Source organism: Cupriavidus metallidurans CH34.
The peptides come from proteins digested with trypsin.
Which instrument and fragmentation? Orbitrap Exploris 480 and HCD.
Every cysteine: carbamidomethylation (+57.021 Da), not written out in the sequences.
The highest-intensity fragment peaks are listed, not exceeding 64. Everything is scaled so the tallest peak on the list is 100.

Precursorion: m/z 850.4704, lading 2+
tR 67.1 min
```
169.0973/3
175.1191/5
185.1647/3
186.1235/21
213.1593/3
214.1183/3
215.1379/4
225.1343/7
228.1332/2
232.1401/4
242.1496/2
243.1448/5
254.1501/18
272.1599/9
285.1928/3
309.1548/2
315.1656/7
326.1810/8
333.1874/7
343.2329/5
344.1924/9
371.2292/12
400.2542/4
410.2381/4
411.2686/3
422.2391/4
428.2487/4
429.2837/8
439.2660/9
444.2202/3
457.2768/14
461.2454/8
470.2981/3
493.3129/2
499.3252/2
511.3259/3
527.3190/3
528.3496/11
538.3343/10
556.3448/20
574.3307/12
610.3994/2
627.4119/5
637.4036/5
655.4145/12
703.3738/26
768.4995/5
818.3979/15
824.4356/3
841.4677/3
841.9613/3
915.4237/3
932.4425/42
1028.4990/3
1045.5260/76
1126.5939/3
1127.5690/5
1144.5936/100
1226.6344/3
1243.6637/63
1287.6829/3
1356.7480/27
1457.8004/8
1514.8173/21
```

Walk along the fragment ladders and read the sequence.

A precursor at m/z 850.4704 with charge 2+ means a neutral mass of 1698.926 Da.

Reading from the C-terminal end, the y series starts at water plus a proton (19.018):
y1 175.1191: +156.1013 = R
y2 232.1401: +57.0210 = G
y3 333.1874: +101.0473 = T
y4 461.2454: +128.0580 = Q
y5 574.3307: +113.0853 = L/I
y6 703.3738: +129.0431 = E
y7 818.3979: +115.0241 = D
y8 932.4425: +114.0446 = N
y9 1045.5260: +113.0835 = L/I
y10 1144.5936: +99.0676 = V
y11 1243.6637: +99.0701 = V
y12 1356.7480: +113.0843 = L/I
y13 1457.8004: +101.0524 = T
y14 1514.8173: +57.0169 = G
Difference between MH+ and the last y ion: 185.12 = maybe G + K; order not shown

b ladder as read from the N-terminus, with a proton (1.007) as the base:
b2 186.1235: +185.1162 = maybe G + K; order not shown
b3 243.1448: +57.0213 = G
b4 344.1924: +101.0476 = T
b5 457.2768: +113.0844 = L/I
b6 556.3448: +99.0680 = V
b7 655.4145: +99.0697 = V
b8 768.4995: +113.0850 = L/I

That gives (185.1162 Da)GTLVVLNDELQTGR; these steps do not settle the rest. Leu and Ile weigh the same, so both are written L.

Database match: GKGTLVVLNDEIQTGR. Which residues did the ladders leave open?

The gap of 185.1162 is GK, calculated 185.116.
Whole peptide: calculated 1698.926 Da, measured 1698.926.

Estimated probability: 0.99
Annotation: 169.10 is b2-NH3 | 175.12 is y1 | 185.16 is int. LV-CO | 186.12 is b2 | 213.16 is int. LV | 215.14 is int. TL | 225.13 is b3-H2O | 228.13 is int. LN | 232.14 is y2 | 242.15 is int. IQ | 243.14 is b3 | 254.15 is int. GTL-H2O | 272.16 is int. GTL | 326.18 is b4-H2O | 333.19 is y3 | 344.19 is b4 | 371.23 is int. GTLV | 400.25 is int. KGTL | 429.28 is a5 | 439.27 is b5-H2O | 444.22 is y4-NH3 | 457.28 is b5 | 461.25 is y4 | 528.35 is a6 | 538.33 is b6-H2O | 556.34 is b6 | 574.33 is y5 | 637.40 is b7-H2O | 655.41 is b7 | 703.37 is y6 | 768.50 is b8 | 818.40 is y7 | 841.47 is precursor-H2O++ | 841.96 is precursor-NH3++ | 915.42 is y8-NH3 | 932.44 is y8 | 1028.50 is y9-NH3 | 1045.53 is y9 | 1127.57 is y10-NH3 | 1144.59 is y10 | 1226.63 is y11-NH3 | 1243.66 is y11 | 1356.75 is y12 | 1457.80 is y13 | 1514.82 is y14